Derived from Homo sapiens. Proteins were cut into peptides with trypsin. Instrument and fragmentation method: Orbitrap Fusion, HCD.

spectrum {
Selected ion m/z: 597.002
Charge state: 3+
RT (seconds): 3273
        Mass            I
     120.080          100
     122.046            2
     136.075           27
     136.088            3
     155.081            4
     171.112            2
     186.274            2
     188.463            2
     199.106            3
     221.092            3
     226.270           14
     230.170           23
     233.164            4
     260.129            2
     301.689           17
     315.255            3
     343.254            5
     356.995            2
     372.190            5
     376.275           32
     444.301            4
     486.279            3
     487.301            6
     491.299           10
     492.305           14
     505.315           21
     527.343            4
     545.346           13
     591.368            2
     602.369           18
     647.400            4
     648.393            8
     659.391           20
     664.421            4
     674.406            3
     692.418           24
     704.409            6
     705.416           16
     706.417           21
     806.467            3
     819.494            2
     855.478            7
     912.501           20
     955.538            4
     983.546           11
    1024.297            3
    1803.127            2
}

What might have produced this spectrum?
[TMT6plex]-LTTFYGAFGPEK[TMT6plex] [0.99]

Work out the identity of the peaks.
120.080 [immonium F]; 136.075 [immonium Y]; 155.081 [internal GP]; 221.092 [internal YG]; 230.170 [whole tag]; 301.689 [y3^2+]; 315.255 [a1]; 343.254 [b1]; 376.275 [y1]; 444.301 [b2]; 487.301 [y2-H2O]; 505.315 [y2]; 527.343 [b3-H2O]; 545.346 [b3]; 602.369 [y3]; 659.391 [y4]; 664.421 [a4]; 674.406 [b4-H2O]; 692.418 [b4]; 806.467 [y5]; 855.478 [b5]; 912.501 [b6]; 955.538 [a7]; 983.546 [b7]

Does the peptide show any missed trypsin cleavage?
None were missed.